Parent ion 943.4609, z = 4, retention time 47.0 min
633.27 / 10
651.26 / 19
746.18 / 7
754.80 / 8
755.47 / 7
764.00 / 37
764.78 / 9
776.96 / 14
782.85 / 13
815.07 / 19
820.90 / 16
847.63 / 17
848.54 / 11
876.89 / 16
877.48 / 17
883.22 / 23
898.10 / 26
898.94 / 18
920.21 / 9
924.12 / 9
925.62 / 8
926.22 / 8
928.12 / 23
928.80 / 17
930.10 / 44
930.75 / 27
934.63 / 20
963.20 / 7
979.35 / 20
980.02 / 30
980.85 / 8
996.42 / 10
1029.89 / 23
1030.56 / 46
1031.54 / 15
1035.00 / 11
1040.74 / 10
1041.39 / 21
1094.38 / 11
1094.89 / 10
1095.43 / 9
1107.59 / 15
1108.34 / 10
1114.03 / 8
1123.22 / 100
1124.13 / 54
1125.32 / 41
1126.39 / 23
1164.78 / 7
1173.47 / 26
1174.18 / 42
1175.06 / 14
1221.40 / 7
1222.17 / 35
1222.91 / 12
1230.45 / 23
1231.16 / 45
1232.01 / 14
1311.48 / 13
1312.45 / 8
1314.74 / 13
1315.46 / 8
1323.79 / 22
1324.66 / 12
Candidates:
* HSILTVSEEEWNTGETYTCVVAHEALPNRVTER (high, 90%)
Precursor error: +3.7 ppm; Bonds covered: 10 of 32; Organism: Homo sapiens; Specificity: one end was not made by the enzyme; Residues the ladder does not order: H1-V6, S7-E9, E15-Y17, C19-A25, L26-R33
Fragment ions: y15++ at 847.63; y16++ at 898.10; y19++ at 1094.89; y20++ at 1123.22; y21++ at 1173.47; y23++ at 1323.79; b6 at 651.26; b9 at 996.42; b11 at 1311.48; b13++ at 764.00; b25+++ at 930.10; y20-H2O++ at 1114.03; y21-H2O++ at 1164.78; b6-H2O at 633.27; b10-H2O or y29+++ at 1107.59; b11 iso1 at 1312.45

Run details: Organism of origin: Homo sapiens. Enzymatic digestion was performed using trypsin. Recorded on LTQ Orbitrap Velos. Fragments were measured at unit resolution, so match them within 0.5 m/z.